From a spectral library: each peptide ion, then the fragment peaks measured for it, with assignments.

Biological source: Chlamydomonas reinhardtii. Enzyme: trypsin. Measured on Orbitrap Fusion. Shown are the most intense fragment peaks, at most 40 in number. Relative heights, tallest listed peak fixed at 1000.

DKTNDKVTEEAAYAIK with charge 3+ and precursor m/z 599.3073
235.144 (1000)
129.102 (959) y1-H2O
934.468 (733)
136.076 (711) imm. Y
765.414 (488) y7
593.303 (473) p-H2O+++
147.113 (466) y1
995.507 (454) y9
226.119 (440) b2-H2O
764.360 (416)
776.897 (415) y14++
263.139 (399)
863.427 (356)
334.176 (343)
244.129 (339) b2
651.810 (310) b12++
209.092 (295)
587.635 (285)
636.371 (279) y6
894.457 (276) y8
768.385 (261) y14-NH3++
235.107 (256) internal AY
635.319 (239)
331.233 (235) y3
916.461 (225)
726.374 (223) y13++
1338.880 (220)
203.102 (212) internal TE-CO
231.097 (211) internal TE
565.334 (209) y5
1363.627 (209)
1307.082 (208)
702.343 (204) b6
984.407 (201)
1444.250 (199)
185.165 (197)
494.299 (196) y4
848.376 (196)
1144.270 (193)
1625.261 (189)
Probability: 0.99

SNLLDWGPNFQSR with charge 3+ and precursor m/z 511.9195
202.082 (1000) b2
805.395 (887) y7
537.277 (822) y4
748.373 (806) y6
130.065 (750)
651.320 (692) y5
374.690 (601) y6++
577.347 (556)
464.262 (492)
315.166 (441) b3
129.054 (432)
270.144 (425)
366.177 (398) y6-NH3++
427.593 (388)
1066.430 (381)
217.429 (374)
364.030 (370)
965.672 (370)
444.593 (369)
1427.820 (363)
332.108 (361)
703.865 (353)
1120.135 (353)
921.588 (347)
1249.981 (344)
624.221 (341)
1312.763 (341)
199.071 (338)
635.295 (336)
461.398 (335)
211.290 (334)
394.523 (332)
1329.928 (332)
199.180 (331)
355.114 (327)
662.287 (327)
175.119 (326) y1
634.295 (325) y5-NH3
159.092 (325) imm. W
308.999 (323)
Probability: 0.99